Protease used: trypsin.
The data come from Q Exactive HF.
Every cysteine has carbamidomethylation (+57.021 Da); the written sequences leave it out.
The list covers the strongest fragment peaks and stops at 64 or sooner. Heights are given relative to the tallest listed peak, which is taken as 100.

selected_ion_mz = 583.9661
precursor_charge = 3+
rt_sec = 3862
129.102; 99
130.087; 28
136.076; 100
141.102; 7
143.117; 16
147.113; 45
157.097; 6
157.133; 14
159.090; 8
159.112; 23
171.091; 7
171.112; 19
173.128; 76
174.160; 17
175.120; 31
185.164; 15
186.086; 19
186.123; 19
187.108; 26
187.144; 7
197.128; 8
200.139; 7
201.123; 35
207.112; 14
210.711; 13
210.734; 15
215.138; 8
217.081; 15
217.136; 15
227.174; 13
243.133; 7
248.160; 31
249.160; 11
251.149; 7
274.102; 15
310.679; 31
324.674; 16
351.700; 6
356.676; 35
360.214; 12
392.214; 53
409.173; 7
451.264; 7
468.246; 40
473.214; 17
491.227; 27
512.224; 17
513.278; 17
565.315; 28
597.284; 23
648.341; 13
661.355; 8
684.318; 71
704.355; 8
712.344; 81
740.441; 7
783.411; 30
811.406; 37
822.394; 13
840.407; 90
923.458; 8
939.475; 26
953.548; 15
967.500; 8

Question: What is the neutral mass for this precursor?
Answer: With 1.00728 as the proton mass, (m/z − 1.00728) × 3 = 1748.876 Da.

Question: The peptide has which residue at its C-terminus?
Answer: Residue: lysine (K).

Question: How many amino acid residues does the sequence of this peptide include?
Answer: The peptide has 16 residues.

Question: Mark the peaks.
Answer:
y1-H2O: 129.102
y1-NH3: 130.087
imm(Y): 136.076
y1: 147.113
int(VG): 157.097
int(VS-CO): 159.112
a2: 173.128
int(VS): 187.108
b2: 201.123
int(SE): 217.081
int(LI): 227.174
y2: 248.160
y2+i: 249.160
int(IH): 251.149
int(SEG): 274.102
b6^2: 356.676
b4: 451.264
y4: 468.246
int(IHNM(ox)): 512.224
b5: 565.315
y5: 597.284
b6-CH4SO: 648.341
y6: 684.318
b6: 712.344
a7: 783.411
b7: 811.406
y8-H2O: 822.394
y8: 840.407
y9: 939.475
b9: 967.500

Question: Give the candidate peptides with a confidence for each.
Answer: SLIHNM(ox)VVGVSEGYTK (99%)

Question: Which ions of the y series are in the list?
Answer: y1, y2, y4, y5, y6, y8 and y9.

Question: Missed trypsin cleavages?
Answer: No missed cleavages.

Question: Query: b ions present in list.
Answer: b2, b4, b5, b6, b7 and b9.

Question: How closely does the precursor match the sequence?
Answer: Compared with the calculated m/z (583.9662), the error amounts to -0.1 ppm.